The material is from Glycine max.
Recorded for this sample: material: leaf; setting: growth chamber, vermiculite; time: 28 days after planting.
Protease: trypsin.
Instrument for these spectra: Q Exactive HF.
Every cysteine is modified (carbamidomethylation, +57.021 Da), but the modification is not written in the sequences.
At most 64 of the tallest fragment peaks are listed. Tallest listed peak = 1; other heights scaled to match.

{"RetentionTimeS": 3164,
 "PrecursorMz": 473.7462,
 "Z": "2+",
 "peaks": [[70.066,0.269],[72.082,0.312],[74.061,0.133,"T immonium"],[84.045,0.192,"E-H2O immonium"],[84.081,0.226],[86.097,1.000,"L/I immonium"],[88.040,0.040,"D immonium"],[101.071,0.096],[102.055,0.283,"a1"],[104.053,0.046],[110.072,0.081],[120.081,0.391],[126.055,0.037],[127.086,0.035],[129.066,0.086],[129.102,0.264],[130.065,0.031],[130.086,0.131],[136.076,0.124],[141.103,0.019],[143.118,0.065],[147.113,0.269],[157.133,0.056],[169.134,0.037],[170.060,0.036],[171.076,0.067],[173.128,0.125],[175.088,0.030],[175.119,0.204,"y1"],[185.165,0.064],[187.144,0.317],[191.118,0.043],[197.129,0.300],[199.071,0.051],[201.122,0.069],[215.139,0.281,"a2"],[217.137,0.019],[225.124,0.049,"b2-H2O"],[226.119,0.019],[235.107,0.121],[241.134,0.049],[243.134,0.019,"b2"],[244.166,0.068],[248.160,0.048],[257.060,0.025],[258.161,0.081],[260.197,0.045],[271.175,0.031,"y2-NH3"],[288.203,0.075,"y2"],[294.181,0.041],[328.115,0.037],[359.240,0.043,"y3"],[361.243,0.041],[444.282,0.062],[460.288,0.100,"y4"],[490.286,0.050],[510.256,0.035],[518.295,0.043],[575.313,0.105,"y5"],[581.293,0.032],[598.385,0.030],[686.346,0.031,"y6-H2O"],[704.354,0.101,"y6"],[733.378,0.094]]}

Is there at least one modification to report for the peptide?
Negative.

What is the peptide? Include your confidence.
EIEDTALR
Assignment confidence: high, 99%
Other possibilities: nothing close

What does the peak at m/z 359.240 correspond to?
The signal at m/z 359.240 corresponds to y3, namely the last 3 residues (ALR), charge 1+.

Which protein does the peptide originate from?
Eukaryotic translation initiation factor 3 subunit B (LOC100817394, I1KJQ5), residues 9 to 16; number of other genes with the same peptide: 1.